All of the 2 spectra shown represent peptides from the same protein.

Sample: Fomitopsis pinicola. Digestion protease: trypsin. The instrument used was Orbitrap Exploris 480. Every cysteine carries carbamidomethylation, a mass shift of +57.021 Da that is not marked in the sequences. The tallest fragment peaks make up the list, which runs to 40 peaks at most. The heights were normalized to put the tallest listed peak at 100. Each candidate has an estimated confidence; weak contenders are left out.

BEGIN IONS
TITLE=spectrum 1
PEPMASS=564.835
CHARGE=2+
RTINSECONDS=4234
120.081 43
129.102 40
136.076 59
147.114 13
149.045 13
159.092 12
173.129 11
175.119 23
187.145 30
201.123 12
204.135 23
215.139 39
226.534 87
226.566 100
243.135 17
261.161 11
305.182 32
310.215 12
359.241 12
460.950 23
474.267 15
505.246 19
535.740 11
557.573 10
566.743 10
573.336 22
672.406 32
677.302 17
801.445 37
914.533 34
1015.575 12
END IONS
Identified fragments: 175.119 [y1]; 187.145 [a2]; 215.139 [b2]; 310.215 [b3-H2O]; 359.241 [y3]; 474.267 [y4]; 573.336 [y5]; 672.406 [y6]; 801.445 [y7]; 914.533 [y8]; 1015.575 [y9]
Ranking:
1. LTLEVVDAIR - 99%

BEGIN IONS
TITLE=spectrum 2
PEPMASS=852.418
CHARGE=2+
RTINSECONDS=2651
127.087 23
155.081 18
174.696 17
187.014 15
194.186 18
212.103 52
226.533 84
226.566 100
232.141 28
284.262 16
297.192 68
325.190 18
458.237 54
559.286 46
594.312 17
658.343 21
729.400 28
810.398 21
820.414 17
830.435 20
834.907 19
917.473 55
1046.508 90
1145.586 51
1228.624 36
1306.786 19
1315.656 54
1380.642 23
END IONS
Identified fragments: 127.087 [a2]; 155.081 [b2]; 212.103 [b3]; 232.141 [y2]; 297.192 [a4]; 325.190 [b4]; 458.237 [y4]; 559.286 [y5]; 658.343 [y6]; 729.400 [y7]; 810.398 [b9-CH4SO]; 830.435 [y8]; 917.473 [y9]; 1046.508 [y10]; 1145.586 [y11]; 1228.624 [y12-CH4SO]; 1315.656 [y13-CH4SO]
Ranking:
1. GPGLSM[+15.9949]VESTAVTPEGR - 99%

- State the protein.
  NADH:flavin oxidoreductase/NADH oxidase N-terminal domain-containing protein (FOMPIDRAFT_43421, S8EJL0, Fomitopsis schrenkii).

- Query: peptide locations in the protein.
  GPGLSMVESTAVTPEGR (80-96), LTLEVVDAIR (242-251).

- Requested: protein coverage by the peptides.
  27 of 414 amino acid residues (7%).